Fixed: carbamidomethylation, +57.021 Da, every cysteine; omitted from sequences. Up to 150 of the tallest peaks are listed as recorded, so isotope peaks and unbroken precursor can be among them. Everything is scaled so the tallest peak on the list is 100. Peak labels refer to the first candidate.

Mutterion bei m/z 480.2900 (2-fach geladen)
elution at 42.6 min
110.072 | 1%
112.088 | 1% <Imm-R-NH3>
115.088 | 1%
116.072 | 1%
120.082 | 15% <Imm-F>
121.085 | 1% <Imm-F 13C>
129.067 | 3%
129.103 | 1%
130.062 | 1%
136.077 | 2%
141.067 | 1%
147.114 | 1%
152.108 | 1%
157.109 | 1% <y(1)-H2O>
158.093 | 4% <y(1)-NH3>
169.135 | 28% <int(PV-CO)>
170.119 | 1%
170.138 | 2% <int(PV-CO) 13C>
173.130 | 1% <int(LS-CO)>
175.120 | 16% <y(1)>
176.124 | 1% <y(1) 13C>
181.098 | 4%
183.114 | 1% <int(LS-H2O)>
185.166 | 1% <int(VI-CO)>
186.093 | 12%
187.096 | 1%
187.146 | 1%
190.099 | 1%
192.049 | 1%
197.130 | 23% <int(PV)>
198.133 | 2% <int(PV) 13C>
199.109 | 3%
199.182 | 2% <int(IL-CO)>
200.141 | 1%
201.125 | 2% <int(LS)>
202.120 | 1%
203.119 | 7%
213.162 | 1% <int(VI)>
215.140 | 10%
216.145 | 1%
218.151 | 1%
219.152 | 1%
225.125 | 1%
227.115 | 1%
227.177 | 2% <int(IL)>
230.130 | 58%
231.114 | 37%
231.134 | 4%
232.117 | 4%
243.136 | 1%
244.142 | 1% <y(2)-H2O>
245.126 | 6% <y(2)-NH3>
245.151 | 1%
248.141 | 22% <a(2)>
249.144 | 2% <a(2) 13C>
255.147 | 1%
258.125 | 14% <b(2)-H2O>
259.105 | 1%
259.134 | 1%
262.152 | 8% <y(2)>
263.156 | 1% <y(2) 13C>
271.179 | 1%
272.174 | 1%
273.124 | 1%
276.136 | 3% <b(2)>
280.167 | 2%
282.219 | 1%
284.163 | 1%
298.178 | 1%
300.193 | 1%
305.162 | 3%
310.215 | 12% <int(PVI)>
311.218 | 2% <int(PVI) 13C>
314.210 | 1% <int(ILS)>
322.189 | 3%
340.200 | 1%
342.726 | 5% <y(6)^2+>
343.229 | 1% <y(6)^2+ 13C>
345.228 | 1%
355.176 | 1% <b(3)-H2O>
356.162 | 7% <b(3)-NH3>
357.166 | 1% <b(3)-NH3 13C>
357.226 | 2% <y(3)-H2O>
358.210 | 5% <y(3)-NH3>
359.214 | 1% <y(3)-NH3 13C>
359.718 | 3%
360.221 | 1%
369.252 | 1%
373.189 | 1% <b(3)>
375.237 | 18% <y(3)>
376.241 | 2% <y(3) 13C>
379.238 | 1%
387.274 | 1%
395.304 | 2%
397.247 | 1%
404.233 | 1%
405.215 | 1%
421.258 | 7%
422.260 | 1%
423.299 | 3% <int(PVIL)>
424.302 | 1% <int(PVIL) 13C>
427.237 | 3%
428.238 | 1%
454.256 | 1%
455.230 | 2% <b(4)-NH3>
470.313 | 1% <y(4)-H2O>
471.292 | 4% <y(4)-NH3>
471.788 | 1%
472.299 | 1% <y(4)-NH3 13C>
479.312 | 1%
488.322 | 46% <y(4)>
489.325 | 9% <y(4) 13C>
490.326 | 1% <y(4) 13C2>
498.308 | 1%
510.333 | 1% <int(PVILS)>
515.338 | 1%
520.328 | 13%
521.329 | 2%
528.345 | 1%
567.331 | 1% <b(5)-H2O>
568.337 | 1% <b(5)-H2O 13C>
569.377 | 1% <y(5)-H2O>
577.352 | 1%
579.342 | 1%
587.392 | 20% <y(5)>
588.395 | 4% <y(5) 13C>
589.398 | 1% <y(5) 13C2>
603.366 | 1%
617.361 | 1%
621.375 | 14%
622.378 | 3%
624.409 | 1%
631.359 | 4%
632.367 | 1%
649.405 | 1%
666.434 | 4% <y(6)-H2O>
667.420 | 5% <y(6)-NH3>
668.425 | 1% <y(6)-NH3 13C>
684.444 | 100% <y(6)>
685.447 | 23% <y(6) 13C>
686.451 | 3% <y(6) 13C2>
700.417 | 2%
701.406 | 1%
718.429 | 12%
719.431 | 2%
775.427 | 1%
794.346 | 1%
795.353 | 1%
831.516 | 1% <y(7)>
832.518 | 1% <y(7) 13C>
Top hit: QFPVILSR
Match confidence: 99%
Modifications: none
Chemical formula: C45H74N12O11
Calculated mass: 958.5600 Da
Mass error: +5.7 ppm
Bond coverage: 7 of 7
Protein match: Melanoma-associated antigen B10 (MAGEB10, Q96LZ2)
Observed mass: 958.565 Da
Residues the ladder does not order: none

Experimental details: Organism(s): Homo sapiens. Precursor fragmentation: HCD.